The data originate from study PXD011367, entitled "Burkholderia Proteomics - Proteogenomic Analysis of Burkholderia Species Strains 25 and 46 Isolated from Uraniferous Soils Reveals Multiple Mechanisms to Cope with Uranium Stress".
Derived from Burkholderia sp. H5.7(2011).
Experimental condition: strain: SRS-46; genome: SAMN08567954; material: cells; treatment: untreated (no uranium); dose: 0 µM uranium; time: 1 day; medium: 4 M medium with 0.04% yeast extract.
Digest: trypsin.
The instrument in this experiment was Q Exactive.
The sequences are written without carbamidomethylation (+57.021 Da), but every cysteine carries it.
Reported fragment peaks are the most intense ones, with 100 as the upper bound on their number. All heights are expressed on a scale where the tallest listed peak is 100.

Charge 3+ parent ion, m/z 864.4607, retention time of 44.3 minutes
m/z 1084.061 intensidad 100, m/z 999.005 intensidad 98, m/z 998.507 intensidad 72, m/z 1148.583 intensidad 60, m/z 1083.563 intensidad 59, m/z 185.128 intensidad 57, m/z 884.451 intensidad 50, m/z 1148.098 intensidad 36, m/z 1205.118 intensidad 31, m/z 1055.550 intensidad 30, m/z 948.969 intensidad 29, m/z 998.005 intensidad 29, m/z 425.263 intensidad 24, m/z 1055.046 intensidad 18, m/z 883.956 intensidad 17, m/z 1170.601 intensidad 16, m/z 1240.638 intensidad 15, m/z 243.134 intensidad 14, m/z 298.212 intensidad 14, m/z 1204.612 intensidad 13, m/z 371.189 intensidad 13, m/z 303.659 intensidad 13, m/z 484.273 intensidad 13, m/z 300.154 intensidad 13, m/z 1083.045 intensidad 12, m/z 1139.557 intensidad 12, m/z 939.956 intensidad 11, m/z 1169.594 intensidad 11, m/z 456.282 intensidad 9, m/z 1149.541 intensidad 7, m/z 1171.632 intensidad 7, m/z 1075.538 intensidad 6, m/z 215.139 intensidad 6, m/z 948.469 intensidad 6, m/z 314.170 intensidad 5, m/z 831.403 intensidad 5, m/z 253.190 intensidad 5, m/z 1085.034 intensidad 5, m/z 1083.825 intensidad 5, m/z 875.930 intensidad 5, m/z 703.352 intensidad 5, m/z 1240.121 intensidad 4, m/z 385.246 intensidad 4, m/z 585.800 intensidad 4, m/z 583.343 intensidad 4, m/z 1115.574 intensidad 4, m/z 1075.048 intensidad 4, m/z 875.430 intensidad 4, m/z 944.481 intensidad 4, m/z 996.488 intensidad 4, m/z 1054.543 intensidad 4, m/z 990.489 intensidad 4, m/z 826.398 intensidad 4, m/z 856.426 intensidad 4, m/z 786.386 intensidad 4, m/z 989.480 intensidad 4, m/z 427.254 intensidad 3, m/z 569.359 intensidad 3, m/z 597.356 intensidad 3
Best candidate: unknown